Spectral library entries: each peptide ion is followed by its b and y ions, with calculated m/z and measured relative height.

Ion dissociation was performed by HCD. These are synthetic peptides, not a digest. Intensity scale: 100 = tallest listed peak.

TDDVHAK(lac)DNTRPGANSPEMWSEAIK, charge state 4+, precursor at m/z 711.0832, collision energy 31
(147.113,42) y1
(217.082,18) b2
(260.197,10) y2
(284.622,1) b5 2+
(331.234,19) y3
(332.109,17) b3
(367.198,5) y6 2+
(420.198,3) b7 2+
(431.177,4) b4
(432.718,9) y7 2+
(460.277,9) y4
(477.712,2) b8 2+
(545.766,35) y9 2+
(547.309,58) y5
(555.592,1) b15 3+
(568.236,18) b5
(584.603,9) b16 3+
(589.282,8) y10 2+
(639.273,16) b6
(663.308,11) b11 2+
(681.822,3) y12 2+
(703.648,2) b19 3+
(733.388,100) y6
(740.345,3) b13 2+
(758.859,1) y14 2+
(775.863,30) b14 2+
(804.385,1) y21 3+
(832.885,76) b15 2+
(837.408,1) y22 3+
(839.389,10) b7
(861.379,5) b23 3+
(864.428,51) y7
(875.750,10) y23 3+
(876.401,73) b16 2+
(887.433,1) y16 2+
(899.073,1) b24 3+
(914.093,1) y24 3+
(924.927,3) b17 2+
(944.455,4) y17 2+
(954.416,8) b8
(989.448,56) b18 2+
(993.471,23) y8
(1001.968,1) y18 2+
(1054.969,4) b19 2+
(1068.459,2) b9
(1090.524,24) y9
(1137.545,1) y20 2+
(1148.008,1) b20 2+
(1169.507,3) b10
(1177.556,1) y10
(1206.074,1) y21 2+
(1256.046,1) b22 2+
(1291.564,1) b23 2+
(1325.608,7) b11
(1422.661,1) b12
(1516.710,2) y14

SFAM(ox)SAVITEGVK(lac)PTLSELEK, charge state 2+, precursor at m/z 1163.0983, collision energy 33
(147.113,4) y1
(235.108,11) b2
(276.155,4) y2
(306.145,20) b3
(389.239,10) y3
(453.180,13) b4
(518.282,4) y4
(605.314,23) y5
(611.249,16) b6
(710.318,16) b7
(718.398,10) y6
(823.402,5) b8
(916.499,100) y8
(924.450,3) b9
(1116.615,36) y9
(1215.683,9) y10
(1272.705,32) y11
(1401.747,10) y12
(1502.795,31) y13
(1615.879,22) y14
(1714.947,6) y15

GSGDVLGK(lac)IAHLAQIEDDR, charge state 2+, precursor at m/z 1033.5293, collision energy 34
(145.061,10) b2
(175.119,100) y1
(290.146,69) y2
(317.109,33) b4
(405.173,14) y3
(416.178,27) b5
(529.262,18) b6
(534.215,22) y4
(584.291,11) y10 2+
(647.299,8) y5
(769.402,22) y13 2+
(775.358,15) y6
(786.399,15) b8
(825.944,7) y14 2+
(846.395,50) y7
(899.483,7) b9
(959.479,44) y8
(961.503,12) y17 2+
(1096.538,63) y9
(1107.579,21) b11
(1167.575,89) y10
(1220.663,28) b12
(1280.659,39) y11
(1480.775,21) y12
(1537.797,53) y13
(1650.881,17) y14

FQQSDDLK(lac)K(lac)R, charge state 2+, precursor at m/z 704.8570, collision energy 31
(175.119,77) y1
(276.134,100) b2
(375.235,34) y2
(402.235,2) y5 2+
(404.193,18) b3
(459.748,1) y6 2+
(491.225,6) b4
(503.264,1) y7 2+
(575.351,40) y3
(631.323,1) y9 2+
(688.435,37) y4
(721.279,3) b6
(803.462,31) y5
(918.489,34) y6
(1005.521,76) y7
(1034.479,2) b8
(1133.580,90) y8
(1261.638,4) y9

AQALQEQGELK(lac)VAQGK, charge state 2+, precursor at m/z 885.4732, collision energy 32
(147.113,82) y1
(200.103,100) b2
(204.134,44) y2
(271.140,76) b3
(332.193,25) y3
(384.224,23) b4
(403.230,45) y4
(501.285,20) y9 2+
(502.298,10) y5
(512.283,10) b5
(565.314,10) y10 2+
(634.828,10) b11 2+
(641.325,17) b6
(702.414,18) y6
(769.384,33) b7
(815.499,4) y7
(826.405,4) b8
(849.955,5) y15 2+
(944.541,11) y8
(955.448,2) b9
(1001.563,36) y9
(1129.621,24) y10
(1258.664,15) y11
(1367.717,2) b12
(1386.722,11) y12
(1499.806,6) y13

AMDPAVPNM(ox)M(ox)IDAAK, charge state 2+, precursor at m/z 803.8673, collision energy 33
(147.113,20) y1
(203.085,9) b2
(218.150,5) y2
(289.187,7) y3
(318.112,14) b3
(404.214,4) y4
(415.165,7) b4
(486.202,25) b5
(511.736,24) y9 2+
(517.298,3) y5
(561.270,3) y10 2+
(585.270,25) b6
(645.315,3) y12 2+
(664.333,3) y6
(811.369,3) y7
(925.412,3) y8
(1022.465,100) y9
(1121.533,5) y10
(1289.623,4) y12

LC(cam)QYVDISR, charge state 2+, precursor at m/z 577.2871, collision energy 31
(175.119,28) y1
(262.151,26) y2
(274.122,66) b2
(295.169,1) y5 2+
(375.235,34) y3
(402.181,13) b3
(440.730,4) y7 2+
(490.262,44) y4
(520.745,15) y8 2+
(565.244,4) b4
(589.330,56) y5
(752.394,90) y6
(779.339,1) b6
(880.452,100) y7
(1040.483,21) y8

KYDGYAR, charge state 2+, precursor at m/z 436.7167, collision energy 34
(175.119,100) y1
(246.156,14) y2
(314.142,11) b5 2+
(407.193,80) b3
(627.277,29) b5